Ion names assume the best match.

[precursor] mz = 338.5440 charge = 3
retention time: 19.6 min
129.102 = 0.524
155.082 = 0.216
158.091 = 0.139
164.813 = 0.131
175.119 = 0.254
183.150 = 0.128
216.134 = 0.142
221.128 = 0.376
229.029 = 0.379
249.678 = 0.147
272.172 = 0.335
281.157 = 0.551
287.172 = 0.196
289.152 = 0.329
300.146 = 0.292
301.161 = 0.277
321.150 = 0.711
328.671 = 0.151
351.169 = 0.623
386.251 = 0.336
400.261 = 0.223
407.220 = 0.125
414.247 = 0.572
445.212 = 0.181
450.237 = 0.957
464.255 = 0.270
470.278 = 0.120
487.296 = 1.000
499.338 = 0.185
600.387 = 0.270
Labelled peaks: 158.091 y1-NH3+ | 175.119 y1+ | 272.172 y2+ | 301.161 b3+ | 386.251 a4+ | 400.261 y3+ | 414.247 b4+ | 470.278 y4-NH3+ | 487.296 y4+ | 600.387 y5+
Candidates:
1) RGSILSKPR: 99%
PTMs: none
Theoretical neutral mass: 1012.6142 Da
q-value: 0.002
Source protein: Potassium voltage-gated channel subfamily KQT member 2 (KCNQ2, O43526)
Residues: 50-58
Species: Homo sapiens
Neutral mass: 1012.610 Da

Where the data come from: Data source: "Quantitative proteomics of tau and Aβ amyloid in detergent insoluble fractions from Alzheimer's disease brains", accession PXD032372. Sample from Homo sapiens. Sample details: material: frontal cortex; clinical group: Alzheimer's disease. The peptides come from proteins digested with trypsin. Fragment spectra were generated by HCD and measured on Orbitrap Eclipse.